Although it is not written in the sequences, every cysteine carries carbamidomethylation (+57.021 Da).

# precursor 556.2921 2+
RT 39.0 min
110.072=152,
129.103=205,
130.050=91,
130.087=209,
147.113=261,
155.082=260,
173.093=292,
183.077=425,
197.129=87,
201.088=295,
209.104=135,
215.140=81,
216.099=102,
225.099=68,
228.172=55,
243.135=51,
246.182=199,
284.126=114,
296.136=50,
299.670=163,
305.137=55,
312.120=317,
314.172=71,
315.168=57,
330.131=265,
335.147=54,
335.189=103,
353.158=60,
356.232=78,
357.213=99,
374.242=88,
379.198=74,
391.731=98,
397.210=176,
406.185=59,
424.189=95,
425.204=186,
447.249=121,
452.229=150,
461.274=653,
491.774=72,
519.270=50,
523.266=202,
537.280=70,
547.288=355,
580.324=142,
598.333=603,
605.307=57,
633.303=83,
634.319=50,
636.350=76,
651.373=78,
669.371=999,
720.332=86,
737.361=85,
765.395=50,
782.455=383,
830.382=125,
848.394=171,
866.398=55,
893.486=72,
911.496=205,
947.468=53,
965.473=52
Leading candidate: EAEIAHSQVK
Match confidence: 0.99
Alternative assignments: none
Mods: none; Precursor error: +2.4 ppm; Matched intensity: 82%; Cleavages seen: 9 of 9
Fragment ions: 110.072 [H immonium], 129.103 [y1-H2O], 130.087 [y1-NH3], 147.113 [y1], 173.093 [a2], 183.077 [b2-H2O], 201.088 [b2], 209.104 [int(AH)], 215.140 [int(EI-CO)], 216.099 [int(SQ)], 225.099 [int(HS)], 228.172 [y2-H2O], 243.135 [int(EI)], 246.182 [y2], 296.136 [int(AHS)], 299.670 [y5++], 312.120 [b3-H2O], 314.172 [int(AEI)], 315.168 [int(SQV)], 330.131 [b3], 335.147 [int(HSQ-H2O)], 335.189 [y6++], 353.158 [int(HSQ)], 356.232 [y3-H2O], 357.213 [y3-NH3], 374.242 [y3], 391.731 [y7++], 425.204 [b4-H2O], 447.249 [y8-H2O++], 452.229 [int(HSQV)], 461.274 [y4], 491.774 [y9++], 547.288 [precursor-H2O++], 580.324 [y5-H2O], 598.333 [y5], 633.303 [b6-H2O], 669.371 [y6], 720.332 [b7-H2O], 782.455 [y7], 848.394 [b8-H2O], 866.398 [b8], 893.486 [y8-H2O], 911.496 [y8], 947.468 [b9-H2O], 965.473 [b9]

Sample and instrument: The sample was prepared from Homo sapiens. MS2 fragmentation method: HCD.